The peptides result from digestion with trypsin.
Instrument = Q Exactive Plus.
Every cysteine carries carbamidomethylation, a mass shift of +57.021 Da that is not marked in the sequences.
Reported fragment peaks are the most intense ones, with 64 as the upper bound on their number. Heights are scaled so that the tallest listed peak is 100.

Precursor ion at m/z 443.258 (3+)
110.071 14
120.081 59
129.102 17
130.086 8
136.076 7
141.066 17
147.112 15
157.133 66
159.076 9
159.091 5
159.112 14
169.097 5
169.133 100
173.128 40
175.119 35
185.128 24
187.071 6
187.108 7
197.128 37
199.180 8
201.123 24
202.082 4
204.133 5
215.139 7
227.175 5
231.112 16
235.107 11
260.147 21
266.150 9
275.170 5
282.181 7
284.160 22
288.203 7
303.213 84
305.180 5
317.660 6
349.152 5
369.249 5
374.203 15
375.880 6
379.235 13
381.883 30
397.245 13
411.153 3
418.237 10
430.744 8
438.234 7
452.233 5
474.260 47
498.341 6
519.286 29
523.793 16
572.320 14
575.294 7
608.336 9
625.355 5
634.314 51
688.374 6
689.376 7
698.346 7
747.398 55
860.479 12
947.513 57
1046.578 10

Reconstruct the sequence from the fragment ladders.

A neutral mass of 1326.752 Da follows from the precursor at m/z 443.258 with charge 3+.

In the y series, reading runs from the C-terminus and begins at water plus a proton (19.018):
y1 175.119: +156.101 = R
y2 303.213: +128.094 = K
y3 418.237: +115.024 = D
y4 519.286: +101.049 = T
y5 634.314: +115.028 = D
y6 747.398: +113.084 = L/I
y7 860.479: +113.081 = L/I
y8 947.513: +87.034 = S
y9 1046.578: +99.065 = V
Whole peptide (MH+) minus the last y ion: 281.18 = an unresolved gap

b ladder, read from the N-terminal end, beginning with a proton (1.007):
b2 185.128: +184.121 = a mass that would fit A + L/I
b3 282.181: +97.053 = P

Sequence with mass gaps: [184.121]PVSLLDTDKR. Read L as L or I.

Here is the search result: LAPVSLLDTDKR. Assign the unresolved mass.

The gap of 184.121 is LA, calculated 184.121.
Calculated mass 1326.751 Da; observed 1326.752 Da.

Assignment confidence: 99%
Labelled peaks:
a2 157.133
int(VS-28) 159.112
int(AP) 169.097
int(PV-28) 169.133
int(SL-28) 173.128
y1 175.119
b2 185.128
int(VS) 187.108
int(PV) 197.128
int(LL-28) 199.180
int(SL) 201.123
int(LL) 227.175
y4^2 260.147
int(PVS-18) 266.150
b3 282.181
int(PVS) 284.160
y2 303.213
y5^2 317.660
y6^2 374.203
y10^3 381.883
int(PVSL) 397.245
y3 418.237
y7^2 430.744
y8^2 474.260
y4 519.286
y9^2 523.793
y10^2 572.320
int(PVSLLD) 625.355
y5 634.314
y6 747.398
y7 860.479
y8 947.513
y9 1046.578